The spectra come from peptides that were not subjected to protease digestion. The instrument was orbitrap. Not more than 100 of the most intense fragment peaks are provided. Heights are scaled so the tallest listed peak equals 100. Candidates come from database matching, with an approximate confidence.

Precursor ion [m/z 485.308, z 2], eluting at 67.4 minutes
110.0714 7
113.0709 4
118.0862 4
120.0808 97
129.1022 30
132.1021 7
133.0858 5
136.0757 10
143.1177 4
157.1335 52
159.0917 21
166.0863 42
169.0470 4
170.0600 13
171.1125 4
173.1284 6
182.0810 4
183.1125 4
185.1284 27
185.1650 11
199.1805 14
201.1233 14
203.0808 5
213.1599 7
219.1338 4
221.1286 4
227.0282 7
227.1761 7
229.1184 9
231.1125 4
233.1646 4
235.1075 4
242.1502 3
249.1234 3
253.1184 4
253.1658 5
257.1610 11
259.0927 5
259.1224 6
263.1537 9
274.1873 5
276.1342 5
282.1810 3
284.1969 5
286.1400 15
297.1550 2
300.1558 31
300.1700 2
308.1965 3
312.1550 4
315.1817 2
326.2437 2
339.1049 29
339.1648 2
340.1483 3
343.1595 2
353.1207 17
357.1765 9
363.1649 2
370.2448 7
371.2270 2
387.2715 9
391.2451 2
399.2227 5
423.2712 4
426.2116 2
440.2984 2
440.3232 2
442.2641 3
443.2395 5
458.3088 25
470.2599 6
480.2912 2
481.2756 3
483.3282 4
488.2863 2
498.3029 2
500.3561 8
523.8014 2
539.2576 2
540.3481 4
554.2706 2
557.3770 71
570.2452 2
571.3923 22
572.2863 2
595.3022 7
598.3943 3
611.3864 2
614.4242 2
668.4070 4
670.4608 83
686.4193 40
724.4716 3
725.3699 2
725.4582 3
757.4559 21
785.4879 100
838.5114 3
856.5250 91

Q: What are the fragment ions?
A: 785.4879 [y(7)], 856.5250 [y(8)], 670.4608 [y(6)], 557.3770 [y(5)], 157.1335 [a(2)], 300.1558 [b(3)], 185.1284 [b(2)], 286.1400 [int DLG], 199.1805 [int LI-CO], 201.1233 [int DL-CO], 257.1610 [y(2)-NH3], 387.2715 [y(3)], 229.1184 [int DL], 357.1765 [int ADLG], 500.3561 [y(4)], 227.1761 [int LI], 370.2448 [y(3)-NH3], 470.2599 [b(5)], 399.2227 [int DLGL], 284.1969 [int LGL], 274.1873 [y(2)], 171.1125 [int LG], 118.0862 [y(1)], 143.1177 [int LG-CO], 483.3282 [y(4)-NH3], 540.3481 [y(5)-NH3], 442.2641 [a(5)], 838.5114 [y(8)-H2O], 440.2984 [int GLIR]

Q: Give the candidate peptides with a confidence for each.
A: IADLGLIRV
Probability: 0.99

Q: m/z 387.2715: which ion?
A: m/z: 387.2715 | Ion: y(3) | Description: the last 3 residues (IRV), charge 1+

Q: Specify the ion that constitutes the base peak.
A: The annotation at m/z 785.4879 is y(7), which stands for the last 7 residues (DLGLIRV), charge 1+.